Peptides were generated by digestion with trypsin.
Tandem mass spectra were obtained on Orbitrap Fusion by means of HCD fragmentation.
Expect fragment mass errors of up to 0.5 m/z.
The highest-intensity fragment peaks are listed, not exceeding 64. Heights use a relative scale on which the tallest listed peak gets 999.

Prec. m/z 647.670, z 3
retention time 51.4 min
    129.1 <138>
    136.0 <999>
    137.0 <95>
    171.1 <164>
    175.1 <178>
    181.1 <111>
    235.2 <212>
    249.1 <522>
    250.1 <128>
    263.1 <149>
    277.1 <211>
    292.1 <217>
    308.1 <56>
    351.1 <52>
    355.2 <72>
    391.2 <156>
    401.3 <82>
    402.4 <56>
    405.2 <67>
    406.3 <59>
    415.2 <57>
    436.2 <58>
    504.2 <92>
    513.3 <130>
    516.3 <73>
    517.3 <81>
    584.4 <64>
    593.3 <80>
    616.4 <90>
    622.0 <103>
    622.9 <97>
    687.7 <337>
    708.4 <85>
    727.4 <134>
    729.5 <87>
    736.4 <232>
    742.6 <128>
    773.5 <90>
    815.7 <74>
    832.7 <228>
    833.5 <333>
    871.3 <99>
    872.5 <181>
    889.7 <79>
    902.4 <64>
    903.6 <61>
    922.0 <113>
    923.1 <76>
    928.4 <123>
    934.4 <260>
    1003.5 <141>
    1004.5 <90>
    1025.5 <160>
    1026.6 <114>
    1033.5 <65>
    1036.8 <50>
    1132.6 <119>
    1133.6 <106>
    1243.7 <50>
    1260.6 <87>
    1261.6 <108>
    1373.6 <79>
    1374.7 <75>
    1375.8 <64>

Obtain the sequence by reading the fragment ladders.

The precursor, m/z 647.670 with charge state 3+, has neutral mass 1939.988 Da.

y ladder, starting at 19.018 for water plus a proton, read from the C-terminus:
y1 175.1: +156.1 = R
y3 401.3: +226.2 = tentatively E + P, or L/I + L/I, order unknown
y4 516.3: +115.0 = D
y6 773.5: +257.2 = tentatively A + W, or E + K/Q, or R + T, order unknown
y7 902.4: +128.9 = E
y8 1003.5: +101.1 = T
y9 1132.6: +129.1 = E
y10 1260.6: +128.0 = K/Q
y11 1373.6: +113.0 = L/I
How far from the last y ion to MH+? 567.4 = an unassigned stretch

These steps get as far as [gap 567.4]L(K/Q)ETE[gap 257.2]D[gap 226.2]R, leaving the gaps open. I and L are not distinguished.

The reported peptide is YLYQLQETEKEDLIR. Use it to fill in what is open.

567.4 = YLYQ (calculated 567.269)
257.2 = KE (calculated 257.138)
226.2 = LI (calculated 226.168)
Peptide mass: 1939.989 Da (calculated).

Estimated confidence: 99%
Peak identities: [(136.0, "imm(Y)"), (175.1, "y1"), (249.1, "a2"), (277.1, "b2"), (401.3, "y3"), (405.2, "b6^2"), (516.3, "y4"), (593.3, "y14^3"), (622.0, "y10-H2O^2"), (687.7, "y11^2"), (742.6, "y12-H2O^2"), (773.5, "y6"), (889.7, "y14^2"), (902.4, "y7"), (1003.5, "y8"), (1004.5, "y8 13C"), (1132.6, "y9"), (1133.6, "y9 13C"), (1243.7, "y10-NH3"), (1260.6, "y10"), (1373.6, "y11"), (1374.7, "y11 13C")]